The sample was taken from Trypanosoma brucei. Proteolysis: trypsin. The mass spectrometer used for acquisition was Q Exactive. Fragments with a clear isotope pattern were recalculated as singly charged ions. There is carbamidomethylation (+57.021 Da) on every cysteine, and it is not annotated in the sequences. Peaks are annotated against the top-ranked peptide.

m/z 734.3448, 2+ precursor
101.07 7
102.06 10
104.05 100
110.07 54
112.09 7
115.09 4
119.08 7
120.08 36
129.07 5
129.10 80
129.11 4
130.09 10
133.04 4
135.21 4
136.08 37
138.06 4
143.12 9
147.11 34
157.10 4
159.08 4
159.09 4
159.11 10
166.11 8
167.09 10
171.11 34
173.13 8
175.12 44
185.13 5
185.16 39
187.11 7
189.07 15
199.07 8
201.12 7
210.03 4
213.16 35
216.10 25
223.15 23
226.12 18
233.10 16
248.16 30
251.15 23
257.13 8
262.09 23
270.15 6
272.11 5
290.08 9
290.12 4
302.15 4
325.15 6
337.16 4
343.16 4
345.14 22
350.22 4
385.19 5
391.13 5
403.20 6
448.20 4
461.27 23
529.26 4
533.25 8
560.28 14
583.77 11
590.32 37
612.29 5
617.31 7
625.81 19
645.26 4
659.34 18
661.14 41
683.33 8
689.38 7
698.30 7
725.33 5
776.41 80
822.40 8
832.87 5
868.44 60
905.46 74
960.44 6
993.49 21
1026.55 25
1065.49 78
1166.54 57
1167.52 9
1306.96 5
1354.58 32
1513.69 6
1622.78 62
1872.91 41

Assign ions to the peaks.
y1 147.11, y2 248.16, y4 461.27, y5 590.32, y6 689.38, y7 776.41, y8 905.46, y9 1065.49, y9(2+) 533.25, y10 1166.54, y10(2+) 583.77, y12 1354.58, b2 171.11, b3 302.15, b4 403.20, y1-H2O 129.10, y1-NH3 130.09, b4-H2O 385.19, a2 143.12, precursor-H2O(2+) 725.33, GMT-H2O internal 272.11, GMT internal 290.12, VEN-H2O internal 325.15, VEN internal 343.16, TCE internal 391.13, immonium E 102.06, immonium M 104.05, immonium C(cam) 133.04

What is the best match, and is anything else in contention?
IGMTCESVENVTK
Confidence in the match: 0.99